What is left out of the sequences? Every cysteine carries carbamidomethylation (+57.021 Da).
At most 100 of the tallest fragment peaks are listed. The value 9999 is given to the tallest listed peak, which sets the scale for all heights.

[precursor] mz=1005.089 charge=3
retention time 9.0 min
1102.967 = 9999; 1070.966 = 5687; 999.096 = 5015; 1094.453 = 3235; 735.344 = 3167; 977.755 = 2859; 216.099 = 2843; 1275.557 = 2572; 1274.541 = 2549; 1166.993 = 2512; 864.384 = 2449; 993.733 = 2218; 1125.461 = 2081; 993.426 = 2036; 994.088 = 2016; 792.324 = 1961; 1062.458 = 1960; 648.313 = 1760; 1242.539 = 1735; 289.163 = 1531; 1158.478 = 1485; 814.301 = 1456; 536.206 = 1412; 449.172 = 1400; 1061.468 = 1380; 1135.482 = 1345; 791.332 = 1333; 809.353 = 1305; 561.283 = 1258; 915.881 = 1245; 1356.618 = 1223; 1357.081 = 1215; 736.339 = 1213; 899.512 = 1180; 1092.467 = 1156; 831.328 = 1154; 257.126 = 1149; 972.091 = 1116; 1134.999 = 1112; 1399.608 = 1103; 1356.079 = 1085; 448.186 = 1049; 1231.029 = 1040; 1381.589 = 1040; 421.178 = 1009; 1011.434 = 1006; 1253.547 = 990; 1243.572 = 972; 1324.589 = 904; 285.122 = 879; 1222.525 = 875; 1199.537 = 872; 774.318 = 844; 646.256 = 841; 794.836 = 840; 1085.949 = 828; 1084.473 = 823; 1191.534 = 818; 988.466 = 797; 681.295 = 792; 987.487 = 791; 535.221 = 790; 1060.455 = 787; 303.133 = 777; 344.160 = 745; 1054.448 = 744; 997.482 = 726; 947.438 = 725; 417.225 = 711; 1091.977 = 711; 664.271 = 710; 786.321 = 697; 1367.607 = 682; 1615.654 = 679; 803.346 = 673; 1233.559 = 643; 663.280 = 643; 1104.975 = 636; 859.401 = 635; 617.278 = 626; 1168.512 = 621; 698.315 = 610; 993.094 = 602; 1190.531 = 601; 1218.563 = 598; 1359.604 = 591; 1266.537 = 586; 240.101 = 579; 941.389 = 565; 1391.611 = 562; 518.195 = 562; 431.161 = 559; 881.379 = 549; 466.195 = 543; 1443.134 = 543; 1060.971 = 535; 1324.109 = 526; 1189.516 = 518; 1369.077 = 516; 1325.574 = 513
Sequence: no reliable match
Neutral mass: 3012.245 Da

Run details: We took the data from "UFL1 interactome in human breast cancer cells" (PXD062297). Organism of origin: Homo sapiens. Sample details: strain: MDA-MB-231; material: cells; genotype: stable expression of Flag-UFL1; treatment: MG132; anti-Flag pull-down of Flag-UFL1; time: 6 h MG132; extract: anti-Flag immunoprecipitate, in-gel tryptic digest. Cleaved with trypsin. Fragmentation by HCD; spectra measured on Q Exactive.